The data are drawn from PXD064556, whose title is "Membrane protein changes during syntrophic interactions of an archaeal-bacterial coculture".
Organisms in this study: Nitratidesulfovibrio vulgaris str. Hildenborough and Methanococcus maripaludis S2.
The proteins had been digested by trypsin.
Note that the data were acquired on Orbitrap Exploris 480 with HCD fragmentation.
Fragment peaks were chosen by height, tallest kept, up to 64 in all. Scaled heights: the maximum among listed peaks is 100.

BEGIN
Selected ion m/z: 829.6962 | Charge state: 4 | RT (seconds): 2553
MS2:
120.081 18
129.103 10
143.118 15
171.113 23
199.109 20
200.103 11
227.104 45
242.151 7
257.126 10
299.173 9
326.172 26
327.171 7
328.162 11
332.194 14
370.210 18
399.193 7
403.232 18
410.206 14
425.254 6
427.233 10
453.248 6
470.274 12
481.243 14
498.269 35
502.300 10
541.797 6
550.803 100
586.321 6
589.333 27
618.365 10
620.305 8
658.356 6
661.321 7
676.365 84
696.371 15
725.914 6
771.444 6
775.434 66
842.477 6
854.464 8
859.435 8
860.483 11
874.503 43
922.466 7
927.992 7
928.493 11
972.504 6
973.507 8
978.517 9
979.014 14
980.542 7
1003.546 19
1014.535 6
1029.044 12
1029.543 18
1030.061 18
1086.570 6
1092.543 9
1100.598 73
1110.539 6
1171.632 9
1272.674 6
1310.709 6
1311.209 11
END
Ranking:
1. AVAQGAPTPESTFVLEKFGLTAPEVVSSVAGQK (confidence 99%)
Modified residues: none
Precursor mass error: +4.8 ppm
Intensity explained: 82%
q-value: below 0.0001
Protein match: inorganic diphosphatase (ppaC, Q72BJ9)
Taxon: Nitratidesulfovibrio vulgaris
Residues whose order the peaks leave open: A1-V2, P7-T8, P9-E10, S11-T12, F13-V14, L15-L20, G31-K33
Fragment assignments:
550.803,y11 2+
676.365,y7
1100.598,y11
775.434,y8
227.104,internal PE
874.503,y9
498.269,b6
589.333,y6
326.172,internal PEV
171.113,b2
199.109,internal PT
1003.546,y10
403.232,y4
370.210,b4
120.081,imm. F
143.118,a2
696.371,b8
332.194,y3
410.206,b5-NH3
481.243,b6-NH3
470.274,a6
200.103,internal AQ
328.162,internal AQGA
1311.209,y25 2+ M+1
928.493,b18-H2O 2+
502.300,y5
427.233,b5
257.126,internal AQG
129.103,y1-H2O
1171.632,y12
1092.543,b12-H2O
299.173,internal VAQ
980.542,y19 2+
242.151,b3
661.321,internal PESTFV
922.466,b10
541.797,y11-H2O 2+
586.321,y12 2+
1110.539,b12
1272.674,y13
658.356,y7-H2O
1310.709,y25 2+